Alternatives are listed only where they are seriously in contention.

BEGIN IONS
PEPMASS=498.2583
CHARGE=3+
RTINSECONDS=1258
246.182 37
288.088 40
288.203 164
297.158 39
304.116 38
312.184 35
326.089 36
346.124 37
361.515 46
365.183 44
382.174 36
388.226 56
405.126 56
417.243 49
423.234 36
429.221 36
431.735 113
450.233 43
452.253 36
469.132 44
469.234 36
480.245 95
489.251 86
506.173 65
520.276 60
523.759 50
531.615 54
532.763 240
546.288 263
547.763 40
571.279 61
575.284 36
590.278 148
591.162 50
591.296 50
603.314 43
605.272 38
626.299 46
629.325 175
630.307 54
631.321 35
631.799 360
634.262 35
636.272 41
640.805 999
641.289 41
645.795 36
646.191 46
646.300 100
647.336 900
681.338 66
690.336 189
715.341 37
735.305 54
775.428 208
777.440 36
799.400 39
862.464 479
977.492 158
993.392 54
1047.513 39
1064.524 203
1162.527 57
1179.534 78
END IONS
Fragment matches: 288.203 (y(2)) | 304.116 (int(TDS)) | 405.126 (int(DSDS)) | 417.243 (y(3)) | 431.735 (y(7)++) | 480.245 (y(8)-H2O++) | 489.251 (y(8)++) | 523.759 (y(9)-H2O++) | 532.763 (y(9)++) | 546.288 (y(4)) | 590.278 (y(10)++) | 629.325 (y(5)-H2O) | 630.307 (y(5)-NH3) | 631.799 (y(11)-H2O++) | 640.805 (y(11)++) | 647.336 (y(5)) | 681.338 (y(12)-H2O++) | 690.336 (y(12)++) | 775.428 (y(6)) | 862.464 (y(7)) | 977.492 (y(8)) | 1064.524 (y(9)) | 1162.527 (y(10)-NH3)
Hits:
1. IVTDSDSKTEELR | confident
Calculated mass: 1491.7417 Da
Precursor mass error: +7.6 ppm
Backbone bonds with an ion: 11 of 12
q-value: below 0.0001
Observed mass: 1491.753 Da
Stretches of unproven order: L12-R13

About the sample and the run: The sample comes from Homo sapiens. Enzyme: trypsin. Spectra were acquired on timsTOF Pro.